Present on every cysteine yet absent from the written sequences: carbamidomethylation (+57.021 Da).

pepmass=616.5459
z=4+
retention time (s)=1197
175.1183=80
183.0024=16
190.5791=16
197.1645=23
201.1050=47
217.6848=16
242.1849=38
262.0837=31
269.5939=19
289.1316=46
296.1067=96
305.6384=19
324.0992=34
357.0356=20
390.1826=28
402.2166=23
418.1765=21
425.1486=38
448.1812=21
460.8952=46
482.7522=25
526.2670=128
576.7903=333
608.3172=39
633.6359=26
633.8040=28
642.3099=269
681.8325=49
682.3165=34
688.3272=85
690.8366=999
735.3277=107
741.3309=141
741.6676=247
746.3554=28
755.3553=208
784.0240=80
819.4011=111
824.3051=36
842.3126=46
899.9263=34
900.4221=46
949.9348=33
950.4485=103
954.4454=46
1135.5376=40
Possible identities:
1. LKCYTCKEPMTSASCRTITR - secure
Chemical formula: C100H171N31O33S4 | Calculated mass: 2462.1538 Da | Intensity explained: 82% | Cleavages seen: 12 of 19 | Protein: Secreted Ly-6/uPAR-related protein 1 (SLURP1, P55000) | Location: 23-42 | Taxon: Homo sapiens | Precursor neutral mass: 2462.154 Da | Order not shown by the fragments: T5-C6, A13-T19
Labelled peaks: y_1 (175.1183), b_2 (242.1849), internal TC (262.0837), internal KC (289.1316), internal CY-CO (296.1067), internal CY (324.0992), b_3 (402.2166), internal CKE (418.1765), internal CYT (425.1486), y_12^3 (460.8952), y_8^2 (482.7522), y_9^2 (526.2670), y_10^2 (576.7903), y_16^3 (633.6359), y_11-NH3^2 (633.8040), y_11^2 (642.3099), y_12-H2O^2 (681.8325), y_12-NH3^2 (682.3165), y_12^2 (690.8366), y_18^3 (741.3309), y_18^3 M+1 (741.6676), y_13-H2O^2 (746.3554), y_13^2 (755.3553), y_19^3 (784.0240), y_14^2 (819.4011), y_16^2 (949.9348), b_7 (954.4454), y_10-NH3 (1135.5376)

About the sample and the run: Sample species: Homo sapiens. Sample conditions: material: urine; method: MStern blot, Q Exactive, 75 min gradient, DDA. Fragmented by HCD.